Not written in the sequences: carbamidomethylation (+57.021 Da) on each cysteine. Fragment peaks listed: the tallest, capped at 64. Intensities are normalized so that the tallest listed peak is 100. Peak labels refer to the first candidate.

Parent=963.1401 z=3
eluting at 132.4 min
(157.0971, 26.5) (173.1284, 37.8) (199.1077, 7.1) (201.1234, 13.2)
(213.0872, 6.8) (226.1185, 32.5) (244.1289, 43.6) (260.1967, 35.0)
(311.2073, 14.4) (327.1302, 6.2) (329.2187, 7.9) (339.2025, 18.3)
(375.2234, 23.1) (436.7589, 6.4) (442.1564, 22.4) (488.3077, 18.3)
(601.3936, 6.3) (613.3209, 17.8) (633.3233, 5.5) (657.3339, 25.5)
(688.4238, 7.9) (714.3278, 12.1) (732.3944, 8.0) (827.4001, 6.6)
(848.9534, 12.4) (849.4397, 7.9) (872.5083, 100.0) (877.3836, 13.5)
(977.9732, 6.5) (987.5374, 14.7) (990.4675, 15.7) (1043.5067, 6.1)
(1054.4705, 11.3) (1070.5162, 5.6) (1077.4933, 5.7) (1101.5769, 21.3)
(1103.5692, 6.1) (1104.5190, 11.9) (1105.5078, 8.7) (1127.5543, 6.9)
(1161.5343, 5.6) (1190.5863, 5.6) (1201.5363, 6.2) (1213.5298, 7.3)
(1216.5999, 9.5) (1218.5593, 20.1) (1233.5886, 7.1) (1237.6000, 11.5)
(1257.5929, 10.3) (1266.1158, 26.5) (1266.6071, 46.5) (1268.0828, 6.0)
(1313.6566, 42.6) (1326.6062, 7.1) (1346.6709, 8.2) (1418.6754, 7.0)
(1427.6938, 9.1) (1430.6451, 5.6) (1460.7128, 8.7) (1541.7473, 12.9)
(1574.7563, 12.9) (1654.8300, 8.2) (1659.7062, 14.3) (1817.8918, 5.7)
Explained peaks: 872.5083 y8+ | 1266.6071 y23++ isotope | 244.1289 b3+ | 1313.6566 y12+ | 173.1284 int. SI-CO | 260.1967 y2+ | 226.1185 b3-H2O+ | 157.0971 b2+ | 1266.1158 y23++ | 657.3339 y12++ | 375.2234 y3+ | 442.1564 int. PDND | 1101.5769 y10+ | 339.2025 b4-H2O+ | 488.3077 y4+ | 613.3209 int. PSSIID | 987.5374 y9+ | 201.1234 int. SI | 1541.7473 y14+ | 1574.7563 b15+ | 1237.6000 y22++ | 1257.5929 y23-NH3++ | 1216.5999 y11+ | 1427.6938 y13+ | 1460.7128 b14+ | 1654.8300 y15+ | 1346.6709 b13+ | 688.4238 y6+ | 1233.5886 b12+ | 1127.5543 y20++ | 213.0872 int. PD | 827.4001 b16-H2O++ | 977.9732 y17++ | 436.7589 y8++ | 601.3936 y5+ | 327.1302 int. NPD | 1817.8918 y16+ | 1070.5162 b11+
Call: GVSIGGYGELHYINNPDNDPSSIIDLK
Reliability: 99%
Modified residues: none
Calculated mass: 2886.4036 Da
Error: -1.8 ppm
Bonds covered: 20 of 26
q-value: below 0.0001
Source protein: Uncharacterized protein aq_1259 (aq_1259, O67300)
Residues: 88-114
Protein's organism: Aquifex aeolicus

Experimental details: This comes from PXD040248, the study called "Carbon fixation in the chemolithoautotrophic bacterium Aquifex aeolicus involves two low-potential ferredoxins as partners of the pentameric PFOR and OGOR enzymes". Species sampled: Aquifex aeolicus. Sample conditions: strain: VF5; material: cells; medium: SME mineral medium with thiosulfate under H2/CO2; time: late exponential phase; extract: total protein extract (5% SDS), S-Trap digestion. The proteins had been digested by trypsin. Peptides were fragmented with HCD and the spectra were recorded on Q Exactive.